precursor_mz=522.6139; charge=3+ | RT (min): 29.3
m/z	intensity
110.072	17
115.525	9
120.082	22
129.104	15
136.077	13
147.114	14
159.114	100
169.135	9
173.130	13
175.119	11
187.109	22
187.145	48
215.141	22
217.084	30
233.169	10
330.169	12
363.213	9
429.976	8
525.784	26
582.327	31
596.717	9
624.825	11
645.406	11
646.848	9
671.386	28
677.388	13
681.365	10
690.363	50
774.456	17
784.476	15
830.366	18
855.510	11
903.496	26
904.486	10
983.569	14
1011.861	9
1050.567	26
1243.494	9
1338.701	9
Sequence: SVSELFEEARTGLK
Confidence: 0.99
Competing matches: none
Modified residues: none
Error: +6.5 ppm
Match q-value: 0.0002
From protein: [Fe-S]-binding protein (C3Y92_12720, A0A4P6HLM2)
Residues: 2-15
Annotation:
ion	m/z
y1	147.114
y3 2+	159.114
y6	645.406
y7	774.456
y8	903.496
y9	1050.567
y9 2+	525.784
y10 2+	582.327
y11 2+	646.848
y12 2+	690.363
b2	187.109
y1-H2O	129.104
y12-H2O 2+	681.365
internal-SE	217.084
internal-SEL	330.169
imm F	120.082
Likely interfering peptide: TLAEVAQAIAEAPKR, 3+, precursor 523.30. Ions: y1 175.119, b2 215.141, y6 671.386, y7 784.476, y8 855.510, y9 983.569

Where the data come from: Proteolytic enzyme: trypsin. These are HCD spectra acquired on Orbitrap Exploris 480.